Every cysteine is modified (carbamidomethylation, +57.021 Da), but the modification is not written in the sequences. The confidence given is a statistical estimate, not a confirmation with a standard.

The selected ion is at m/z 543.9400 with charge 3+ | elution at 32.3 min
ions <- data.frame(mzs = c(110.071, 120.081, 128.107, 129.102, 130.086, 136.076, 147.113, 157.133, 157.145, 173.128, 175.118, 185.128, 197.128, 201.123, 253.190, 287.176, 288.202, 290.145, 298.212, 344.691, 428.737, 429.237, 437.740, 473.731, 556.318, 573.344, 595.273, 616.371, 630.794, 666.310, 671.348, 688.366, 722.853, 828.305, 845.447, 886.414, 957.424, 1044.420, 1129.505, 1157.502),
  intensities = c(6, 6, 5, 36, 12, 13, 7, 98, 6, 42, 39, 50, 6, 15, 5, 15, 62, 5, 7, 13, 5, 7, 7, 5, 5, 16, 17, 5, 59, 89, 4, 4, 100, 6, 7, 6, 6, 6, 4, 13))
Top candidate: ALLAANEEEDREIR as its M+1 isotope
Certainty: 90%
Mods: none
Theoretical neutral mass: 1627.8166 Da
Matched intensity: 71%
Bond coverage: 9 of 13
Organism: Homo sapiens
Order taken from the database: A1-L2, N6-E7, R11-E12
Fragment assignments:
175.118 y1
288.202 y2
573.344 y4
287.176 y4^2
688.366 y5
344.691 y5^2
473.731 y7^2
595.273 y9^2
630.794 y10^2
666.310 y11^2
722.853 y12^2
185.128 b2
298.212 b3
556.318 y4-NH3
671.348 y5-NH3
157.133 a2

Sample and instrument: The biological material was derived from Homo sapiens. The proteins were cleaved with trypsin. The experiment used HCD for fragmentation.